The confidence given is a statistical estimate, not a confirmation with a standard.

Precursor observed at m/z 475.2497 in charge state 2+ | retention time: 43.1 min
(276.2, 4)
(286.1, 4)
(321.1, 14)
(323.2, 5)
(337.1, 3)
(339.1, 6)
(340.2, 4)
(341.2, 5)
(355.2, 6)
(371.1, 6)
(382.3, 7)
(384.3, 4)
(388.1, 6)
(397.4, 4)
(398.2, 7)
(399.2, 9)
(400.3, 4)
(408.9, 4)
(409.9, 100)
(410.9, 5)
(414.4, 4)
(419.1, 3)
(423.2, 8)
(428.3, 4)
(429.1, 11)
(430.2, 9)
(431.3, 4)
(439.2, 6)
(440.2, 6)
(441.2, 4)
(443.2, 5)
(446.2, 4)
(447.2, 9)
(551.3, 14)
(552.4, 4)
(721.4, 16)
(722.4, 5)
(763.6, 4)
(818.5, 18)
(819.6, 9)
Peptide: MPGLQFTR
Posterior probability: 0.99
Runners-up: nothing close
PTMs: none
Precursor error: -0.3 ppm
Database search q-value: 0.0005
From protein: Phosphotransferase (TCDM_04644, V5BQ43)
Position in protein: 355-362
Stretches of unproven order: T7-R8
Fragment assignments:
- 276.2: y2
- 423.2: y3
- 551.3: y4
- 721.4: y6
- 818.5: y7
- 409.9: y7 2+
- 286.1: b3
- 399.2: b4
- 552.4: y4 isotope
- 722.4: y6 isotope
- 819.6: y7 isotope

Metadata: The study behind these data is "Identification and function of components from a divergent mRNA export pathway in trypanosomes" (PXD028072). organism=Trypanosoma cruzi Dm28c. Protease used: trypsin. The data come from LTQ Orbitrap XL ETD. Fragment m/z values are accurate only to about 0.5.